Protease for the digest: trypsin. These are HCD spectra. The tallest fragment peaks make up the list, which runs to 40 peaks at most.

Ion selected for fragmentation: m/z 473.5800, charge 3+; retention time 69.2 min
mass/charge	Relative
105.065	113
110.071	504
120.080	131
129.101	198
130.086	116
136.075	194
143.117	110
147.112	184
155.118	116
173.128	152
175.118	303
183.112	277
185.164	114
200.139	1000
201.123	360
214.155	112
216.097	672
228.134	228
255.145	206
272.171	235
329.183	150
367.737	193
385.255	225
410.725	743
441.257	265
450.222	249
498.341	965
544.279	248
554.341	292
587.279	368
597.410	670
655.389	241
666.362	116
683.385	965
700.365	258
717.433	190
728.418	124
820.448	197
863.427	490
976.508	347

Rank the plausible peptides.
1. NLSQIYLHSSEK (prob. 0.99)

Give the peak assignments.
147.112 [y1] | 450.222 [y4] | 587.279 [y5] | 700.365 [y6] | 863.427 [y7] | 976.508 [y8] | 228.134 [b2] | 129.101 [y1-H2O] | 130.086 [y1-NH3] | 544.279 [y9-NH3^2] | 200.139 [a2] | 329.183 [internal-LSQ] | 110.071 [immonium H] | 136.075 [immonium Y]
Likely also present: RVNAIEHVIIPR/3 at m/z 472.95, with 175.118 [y1] | 272.171 [y2] | 385.255 [y3] | 441.257 [b4] | 498.341 [y4] | 554.341 [b5] | 597.410 [y5] | 683.385 [b6] | 820.448 [b7]